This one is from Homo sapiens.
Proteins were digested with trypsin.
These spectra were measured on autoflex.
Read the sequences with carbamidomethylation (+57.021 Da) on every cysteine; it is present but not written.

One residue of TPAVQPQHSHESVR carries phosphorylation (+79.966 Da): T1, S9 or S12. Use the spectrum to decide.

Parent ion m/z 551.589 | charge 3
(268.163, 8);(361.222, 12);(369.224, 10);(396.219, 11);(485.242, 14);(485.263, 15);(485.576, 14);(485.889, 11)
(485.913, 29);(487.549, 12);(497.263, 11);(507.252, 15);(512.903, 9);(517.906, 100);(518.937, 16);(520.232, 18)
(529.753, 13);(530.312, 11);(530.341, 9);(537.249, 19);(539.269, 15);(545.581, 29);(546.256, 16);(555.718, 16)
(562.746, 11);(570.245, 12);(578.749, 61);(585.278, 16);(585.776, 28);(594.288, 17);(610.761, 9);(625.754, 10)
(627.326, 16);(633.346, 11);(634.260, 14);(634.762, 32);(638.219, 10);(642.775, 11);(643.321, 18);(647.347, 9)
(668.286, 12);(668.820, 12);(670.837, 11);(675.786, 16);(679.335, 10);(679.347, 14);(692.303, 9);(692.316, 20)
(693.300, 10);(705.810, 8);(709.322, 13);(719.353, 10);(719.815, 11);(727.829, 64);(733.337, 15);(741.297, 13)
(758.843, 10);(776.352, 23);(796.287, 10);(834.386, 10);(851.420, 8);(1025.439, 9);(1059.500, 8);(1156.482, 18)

Placement on S9 fits y3 at 361.222 and y5 at 627.326; placement on S12 does not. Compatible with y9(2+) at 578.749, y12(2+) at 727.829 and y13(2+) at 776.352: S9. Not compatible: T1. The modification is on S9: TPAVQPQHS[Phospho]HESVR.

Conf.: near certain
Peak assignments:
| m/z | ion |
|---|---|
| 268.163 | int PAV |
| 361.222 | y3 |
| 497.263 | b5 |
| 517.906 | y13(3+) |
| 518.937 | precursor-98(3+) |
| 529.753 | y9-98(2+) |
| 545.581 | precursor-18(3+) |
| 570.245 | y9-17(2+) |
| 578.749 | y9(2+) |
| 627.326 | y5 |
| 634.260 | y10-17(2+) |
| 642.775 | y10(2+) |
| 643.321 | y11-98(2+) |
| 692.316 | y11(2+) |
| 727.829 | y12(2+) |
| 776.352 | y13(2+) |
| 1156.482 | y9 |